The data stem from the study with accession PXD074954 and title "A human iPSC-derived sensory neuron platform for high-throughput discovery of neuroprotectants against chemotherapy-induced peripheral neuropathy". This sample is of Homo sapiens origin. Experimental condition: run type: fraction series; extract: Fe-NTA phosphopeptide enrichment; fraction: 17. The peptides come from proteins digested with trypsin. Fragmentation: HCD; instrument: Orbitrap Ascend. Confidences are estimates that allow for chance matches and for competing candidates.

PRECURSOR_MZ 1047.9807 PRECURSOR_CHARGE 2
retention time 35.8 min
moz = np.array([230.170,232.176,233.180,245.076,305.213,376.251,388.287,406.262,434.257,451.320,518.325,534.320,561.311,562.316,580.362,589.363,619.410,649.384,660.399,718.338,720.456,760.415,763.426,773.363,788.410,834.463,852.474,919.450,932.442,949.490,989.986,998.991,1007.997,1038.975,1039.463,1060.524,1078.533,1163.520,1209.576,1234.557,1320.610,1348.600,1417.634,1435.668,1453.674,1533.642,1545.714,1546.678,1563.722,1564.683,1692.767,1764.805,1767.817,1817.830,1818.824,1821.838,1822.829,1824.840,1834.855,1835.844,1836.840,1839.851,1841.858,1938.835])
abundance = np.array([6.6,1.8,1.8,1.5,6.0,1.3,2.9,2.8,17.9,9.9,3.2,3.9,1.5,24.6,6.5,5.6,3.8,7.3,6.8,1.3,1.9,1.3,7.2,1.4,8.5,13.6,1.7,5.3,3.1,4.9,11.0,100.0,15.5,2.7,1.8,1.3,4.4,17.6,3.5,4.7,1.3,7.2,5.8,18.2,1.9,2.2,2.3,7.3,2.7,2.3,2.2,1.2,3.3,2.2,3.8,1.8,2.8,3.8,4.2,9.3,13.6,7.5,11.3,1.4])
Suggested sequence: [TMTpro]-EQPEMEDANS[Phospho]EK[TMTpro]
Match confidence: confident
Intensity explained: 66%; Protein: Serine/threonine-protein kinase PRP4 homolog (PRP4K, Q13523); Protein's organism: Homo sapiens; Stretches of unproven order: P3-E4, E6-D7
Fragment assignments:
y(1) +K[TMTpro] 451.320
y(2) +E 580.362
y(5) +ANS[Phospho] 932.442
y(10) 1533.642
b(1) +[TMTpro]-E 434.257
b(2) +Q 562.316
b(4) +PE 788.410
b(5) +M 919.450
b(7) +ED 1163.520
b(8) +A 1234.557
b(9) +N 1348.600
y(3)-H3PO4 649.384
y(4)-H3PO4 763.426
y(5)-H3PO4 834.463
y(6)-H3PO4 949.490
y(7)-H3PO4 1078.533
y(8)-H3PO4 1209.576
y(10)-H3PO4 1435.668
y(10)-H3PO4^2 718.338
y(11)-H3PO4 1563.722
b(10)-H3PO4 1417.634
a(1) 406.262
a(2) 534.320
a(4) 760.415
a(9) 1320.610
parent-H3PO4^2 998.991
parent-H2O^2 1038.975
parent-NH3^2 1039.463
internal-ED 245.076
cleaved tag 305.213